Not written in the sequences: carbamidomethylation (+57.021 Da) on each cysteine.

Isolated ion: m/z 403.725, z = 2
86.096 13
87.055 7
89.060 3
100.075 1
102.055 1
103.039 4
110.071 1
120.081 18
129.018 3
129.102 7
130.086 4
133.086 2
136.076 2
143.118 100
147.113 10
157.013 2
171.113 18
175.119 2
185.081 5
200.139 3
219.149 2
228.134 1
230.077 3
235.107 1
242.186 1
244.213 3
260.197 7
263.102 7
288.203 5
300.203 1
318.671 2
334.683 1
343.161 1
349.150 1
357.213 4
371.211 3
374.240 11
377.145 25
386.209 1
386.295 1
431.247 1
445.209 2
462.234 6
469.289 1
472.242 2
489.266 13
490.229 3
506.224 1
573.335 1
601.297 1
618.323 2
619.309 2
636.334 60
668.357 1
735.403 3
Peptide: AVFDNLK (0.99)
Theoretical neutral mass: 805.4334 Da | Backbone bonds with an ion: 6 of 6 | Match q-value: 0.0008 | Precursor neutral mass: 805.435 Da | Order not fixed by the main ion series: none
Marked peaks:
imm(L/I) 86.10
imm(N) 87.06
imm(F) 120.08
y1-H2O 129.10
y1-NH3 130.09
a2 143.12
y1 147.11
b2 171.11
int. NL-CO 200.14
int. NL 228.13
int. DN 230.08
int. FD-CO 235.11
y2-H2O 242.19
y2 260.20
int. FD 263.10
y5 2+ 318.67
int. DNL 343.16
y3-NH3 357.21
y3 374.24
int. FDN 377.15
y4-NH3 472.24
y4 489.27
int. FDNL 490.23
y5-H2O 618.32
y5-NH3 619.31
y5 636.33
y6 735.40

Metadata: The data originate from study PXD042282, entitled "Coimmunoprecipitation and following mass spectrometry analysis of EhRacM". The material is from Entamoeba histolytica HM-1:IMSS. Sample conditions: strain: HM-1:IMSS; material: trophozoites; genotype: empty vector (pEhEx-HA mock); treatment: DSP crosslinking; medium: BIS medium; extract: anti-HA co-immunoprecipitation eluate. The proteins had been digested by trypsin. Which instrument? Orbitrap Fusion Lumos.